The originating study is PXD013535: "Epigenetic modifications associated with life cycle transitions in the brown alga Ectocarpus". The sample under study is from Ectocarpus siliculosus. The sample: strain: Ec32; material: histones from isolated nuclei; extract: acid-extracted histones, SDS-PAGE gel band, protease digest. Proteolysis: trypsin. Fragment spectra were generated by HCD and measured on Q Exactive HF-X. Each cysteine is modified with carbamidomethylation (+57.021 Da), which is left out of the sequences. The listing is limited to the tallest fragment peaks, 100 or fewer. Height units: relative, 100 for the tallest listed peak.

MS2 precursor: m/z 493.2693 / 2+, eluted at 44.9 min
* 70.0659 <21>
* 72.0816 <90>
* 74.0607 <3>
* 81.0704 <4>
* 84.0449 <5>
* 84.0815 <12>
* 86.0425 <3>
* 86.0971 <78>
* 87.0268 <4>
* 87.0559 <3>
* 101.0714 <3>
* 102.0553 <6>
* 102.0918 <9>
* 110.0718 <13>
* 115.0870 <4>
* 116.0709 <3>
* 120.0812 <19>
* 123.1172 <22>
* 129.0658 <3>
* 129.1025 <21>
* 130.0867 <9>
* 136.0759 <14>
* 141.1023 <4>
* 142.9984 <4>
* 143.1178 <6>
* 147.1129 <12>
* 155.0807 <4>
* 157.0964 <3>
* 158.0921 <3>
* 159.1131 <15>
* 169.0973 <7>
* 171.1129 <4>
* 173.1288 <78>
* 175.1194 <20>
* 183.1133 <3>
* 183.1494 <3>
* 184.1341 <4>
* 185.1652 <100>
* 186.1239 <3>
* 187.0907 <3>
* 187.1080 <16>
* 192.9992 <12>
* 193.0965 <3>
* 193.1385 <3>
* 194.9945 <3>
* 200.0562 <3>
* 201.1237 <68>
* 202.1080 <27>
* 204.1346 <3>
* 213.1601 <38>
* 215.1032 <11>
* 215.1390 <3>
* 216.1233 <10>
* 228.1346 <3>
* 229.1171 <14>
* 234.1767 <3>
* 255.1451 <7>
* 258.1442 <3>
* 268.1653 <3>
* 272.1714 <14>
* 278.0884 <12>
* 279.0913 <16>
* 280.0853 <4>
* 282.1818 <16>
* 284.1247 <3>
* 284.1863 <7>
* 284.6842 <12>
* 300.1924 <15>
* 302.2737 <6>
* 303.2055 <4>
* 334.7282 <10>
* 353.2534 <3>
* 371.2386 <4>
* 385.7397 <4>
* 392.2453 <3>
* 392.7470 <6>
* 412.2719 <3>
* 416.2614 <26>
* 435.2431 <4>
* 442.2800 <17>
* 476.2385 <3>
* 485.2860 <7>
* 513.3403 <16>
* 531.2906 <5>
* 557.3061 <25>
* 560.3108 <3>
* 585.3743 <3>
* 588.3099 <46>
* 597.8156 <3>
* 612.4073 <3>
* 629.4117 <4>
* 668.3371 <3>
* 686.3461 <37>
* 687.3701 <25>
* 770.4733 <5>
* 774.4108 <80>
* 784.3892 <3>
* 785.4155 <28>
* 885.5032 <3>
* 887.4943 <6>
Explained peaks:
- imm(P), 70.07
- imm(V), 72.08
- imm(E-H2O), 84.04
- imm(L/I), 86.10
- imm(E), 102.06
- y1-NH3, 158.09
- a2, 173.13
- y1, 175.12
- b2-H2O, 183.11
- b2, 201.12
- y2-NH3, 255.15
- int AVP, 268.17
- y2, 272.17
- b3-H2O, 282.18
- b3, 300.19
- y3, 371.24
- y4, 442.28
- y5, 557.31
- y6-H2O, 668.34
- y6, 686.35
- y7, 785.42
Candidate peptides:
#1 SLVEDAVPR 99%
Molecular formula: C42H72N12O15
Precursor mass error: +0.0 ppm
Share of listed intensity explained: 40%
Bonds covered: 7 of 8
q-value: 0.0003
Looks chimeric with: VLSVGDGIAR, charge 2, m/z 493.79; its peaks: b2 213.16, y4 416.26, y5 531.29, y6 588.31, y8 774.41, y9 887.49